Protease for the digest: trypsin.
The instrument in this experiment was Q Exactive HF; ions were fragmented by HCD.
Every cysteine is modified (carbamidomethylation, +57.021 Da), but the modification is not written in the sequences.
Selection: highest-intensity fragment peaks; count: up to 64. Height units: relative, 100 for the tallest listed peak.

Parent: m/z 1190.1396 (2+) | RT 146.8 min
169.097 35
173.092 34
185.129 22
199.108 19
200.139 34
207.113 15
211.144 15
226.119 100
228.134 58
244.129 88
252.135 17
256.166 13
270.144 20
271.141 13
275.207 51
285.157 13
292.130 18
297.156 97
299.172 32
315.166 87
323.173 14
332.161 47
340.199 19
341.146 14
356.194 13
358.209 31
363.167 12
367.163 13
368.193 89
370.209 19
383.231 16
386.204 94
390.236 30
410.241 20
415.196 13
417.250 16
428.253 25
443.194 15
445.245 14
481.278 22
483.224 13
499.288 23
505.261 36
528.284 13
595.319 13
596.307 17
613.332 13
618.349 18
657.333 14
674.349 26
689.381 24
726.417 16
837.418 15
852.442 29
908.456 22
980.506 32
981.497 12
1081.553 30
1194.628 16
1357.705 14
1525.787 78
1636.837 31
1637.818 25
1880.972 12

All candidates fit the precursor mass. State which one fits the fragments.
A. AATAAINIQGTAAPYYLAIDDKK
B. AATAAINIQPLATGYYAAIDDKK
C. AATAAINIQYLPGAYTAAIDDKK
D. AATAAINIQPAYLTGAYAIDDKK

Option D, AATAAINIQPAYLTGAYAIDDKK.

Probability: 0.99
Fragment matches: 169.097 is int. PA; 173.092 is int. AT; 185.129 is int. AI; 200.139 is int. IN-CO; 226.119 is b3-H2O+; 228.134 is int. IN; 244.129 is b3+; 256.166 is int. AAI; 275.207 is y2+; 292.130 is int. GAY; 297.156 is b4-H2O+; 299.172 is int. AIN; 315.166 is b4+; 332.161 is int. PAY; 356.194 is int. NIQ; 358.209 is a5+; 363.167 is int. GAYA; 368.193 is b5-H2O+; 370.209 is int. AAIN; 386.204 is b5+; 390.236 is y3+; 410.241 is int. IQPA; 445.245 is int. PAYL; 481.278 is b6-H2O+; 499.288 is b6+; 505.261 is y4+; 595.319 is b7-H2O+; 596.307 is b7-NH3+; 613.332 is b7+; 618.349 is y5+; 689.381 is y6+; 726.417 is b8+; 852.442 is y7+; 980.506 is y9+; 1081.553 is y10+; 1194.628 is y11+; 1357.705 is y12+; 1525.787 is y14+; 1636.837 is y15-NH3+; 1880.972 is y17+